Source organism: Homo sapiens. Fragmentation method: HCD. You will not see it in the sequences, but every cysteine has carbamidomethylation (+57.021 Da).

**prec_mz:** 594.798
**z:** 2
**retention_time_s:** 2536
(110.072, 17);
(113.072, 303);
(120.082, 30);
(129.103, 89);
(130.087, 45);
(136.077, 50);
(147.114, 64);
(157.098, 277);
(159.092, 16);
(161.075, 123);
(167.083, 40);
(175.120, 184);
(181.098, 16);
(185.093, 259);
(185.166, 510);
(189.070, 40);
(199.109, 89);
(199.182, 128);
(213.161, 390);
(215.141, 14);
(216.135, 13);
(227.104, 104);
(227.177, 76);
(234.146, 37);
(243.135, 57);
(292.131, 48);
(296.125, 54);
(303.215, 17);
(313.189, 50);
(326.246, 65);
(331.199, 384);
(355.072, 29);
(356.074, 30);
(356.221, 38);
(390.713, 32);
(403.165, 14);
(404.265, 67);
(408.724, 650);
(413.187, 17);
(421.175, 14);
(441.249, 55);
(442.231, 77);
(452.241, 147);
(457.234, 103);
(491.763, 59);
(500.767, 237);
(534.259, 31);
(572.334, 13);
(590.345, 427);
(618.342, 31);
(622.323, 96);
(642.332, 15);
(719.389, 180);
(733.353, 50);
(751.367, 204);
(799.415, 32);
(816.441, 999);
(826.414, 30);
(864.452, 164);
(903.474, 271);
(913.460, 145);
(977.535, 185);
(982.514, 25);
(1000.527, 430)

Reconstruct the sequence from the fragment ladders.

A precursor at m/z 594.798 with charge 2+ means a neutral mass of 1187.581 Da.

With water plus a proton (19.018) as the starting point, the y ladder from the C-terminus reads:
y1 175.120: +156.102 = R
y2 303.215: +128.095 = K
y3 404.265: +101.050 = T
y4 590.345: +186.080 = W
y5 719.389: +129.044 = E
y6 816.441: +97.052 = P
y7 903.474: +87.033 = S
y8 1000.527: +97.053 = P
Delta mass, final y ion to intact peptide (MH+): 188.06 = a gap consistent with G + M, or S + T

Together the steps give [188.06 Da]PSPEWTKR, with each open stretch written as its mass.

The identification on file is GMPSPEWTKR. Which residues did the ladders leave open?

188.06 Da is GM, whose residues add up to 188.062.
Whole peptide: calculated 1187.576 Da, measured 1187.581.

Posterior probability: 0.99
Peak assignments: 816.441: y6 | 408.724: y6^2 | 1000.527: y8 | 590.345: y4 | 157.098: internal-PS-CO | 903.474: y7 | 185.093: internal-PS | 500.767: y8^2 | 175.120: y1 | 719.389: y5 | 452.241: y7^2 | 161.075: a2 | 227.104: internal-PE | 199.109: internal-PE-CO | 404.265: y3 | 491.763: y8-H2O^2 | 167.083: internal-PS-H2O | 189.070: b2 | 799.415: y6-NH3 | 982.514: y8-H2O | 413.187: internal-PEW | 303.215: y2 | 159.092: immonium W | 642.332: internal-PEWTK | 572.334: y4-H2O